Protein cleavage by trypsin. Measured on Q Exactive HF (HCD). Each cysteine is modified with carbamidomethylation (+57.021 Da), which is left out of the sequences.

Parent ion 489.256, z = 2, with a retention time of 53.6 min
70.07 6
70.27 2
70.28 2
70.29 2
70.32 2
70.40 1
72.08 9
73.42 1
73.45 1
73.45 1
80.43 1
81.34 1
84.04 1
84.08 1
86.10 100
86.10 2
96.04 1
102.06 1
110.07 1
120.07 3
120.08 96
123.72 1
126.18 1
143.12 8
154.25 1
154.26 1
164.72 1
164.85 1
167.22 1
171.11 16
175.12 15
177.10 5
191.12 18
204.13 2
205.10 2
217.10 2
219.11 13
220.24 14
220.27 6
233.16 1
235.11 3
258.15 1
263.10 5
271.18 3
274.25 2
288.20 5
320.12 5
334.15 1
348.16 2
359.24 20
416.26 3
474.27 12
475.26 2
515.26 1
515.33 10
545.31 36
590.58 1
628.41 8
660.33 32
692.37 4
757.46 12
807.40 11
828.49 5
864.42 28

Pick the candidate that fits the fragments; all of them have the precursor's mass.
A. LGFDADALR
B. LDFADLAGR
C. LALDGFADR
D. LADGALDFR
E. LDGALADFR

Answer: A (LGFDADALR). Per candidate, the matched b and y ions number 9 for A, 3 for B, 2 for C, 2 for D and 3 for E.

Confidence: confident, 99%
Assigned peaks: [(86.10, "imm. L/I"), (120.08, "imm. F"), (143.12, "a2"), (171.11, "b2"), (175.12, "y1"), (177.10, "int. GF-CO"), (205.10, "int. GF"), (235.11, "int. FD-CO"), (263.10, "int. FD"), (271.18, "y2-NH3"), (288.20, "y2"), (320.12, "int. GFD"), (359.24, "y3"), (474.27, "y4"), (545.31, "y5"), (660.33, "y6"), (807.40, "y7"), (864.42, "y8")]